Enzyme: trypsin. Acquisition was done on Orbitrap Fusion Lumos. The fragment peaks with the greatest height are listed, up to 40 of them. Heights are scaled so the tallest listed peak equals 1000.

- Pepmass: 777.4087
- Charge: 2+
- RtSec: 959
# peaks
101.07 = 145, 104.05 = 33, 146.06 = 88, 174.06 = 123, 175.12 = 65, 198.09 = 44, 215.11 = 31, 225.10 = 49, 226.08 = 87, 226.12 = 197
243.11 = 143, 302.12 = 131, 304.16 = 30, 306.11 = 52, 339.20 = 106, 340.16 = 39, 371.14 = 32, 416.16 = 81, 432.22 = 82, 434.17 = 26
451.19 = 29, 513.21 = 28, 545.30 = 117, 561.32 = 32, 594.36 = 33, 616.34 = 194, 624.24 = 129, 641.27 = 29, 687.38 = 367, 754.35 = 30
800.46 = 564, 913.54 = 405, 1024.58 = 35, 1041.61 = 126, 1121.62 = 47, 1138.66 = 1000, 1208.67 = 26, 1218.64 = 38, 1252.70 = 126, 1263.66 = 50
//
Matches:
1. (+42.01)-MQNPQILAALQER	0.99
Mods: acetylation on the N-terminus
Formula: C66H112N20O21S
Theoretical neutral mass: 1552.8032 Da
Error: -0.2 ppm
Intensity explained: 91%
Cleavages seen: 12 of 12
Measured neutral mass: 1552.803 Da
Order taken from the database: none
Identified fragments:
175.12  y1
304.16  y2
432.22  y3
545.30  y4
616.34  y5
687.38  y6
800.46  y7
913.54  y8
1041.61  y9
1138.66  y10
1252.70  y11
174.06  b1
302.12  b2
416.16  b3
513.21  b4
641.27  b5
754.35  b6
1024.58  y9-NH3
1121.62  y10-NH3
561.32  y10-NH3++
624.24  b5-NH3
146.06  a1
215.11  int QN-CO
226.12  int PQ
243.11  int QN
339.20  int PQI
340.16  int QNP
594.36  int PQILAA
101.07  immonium Q
104.05  immonium M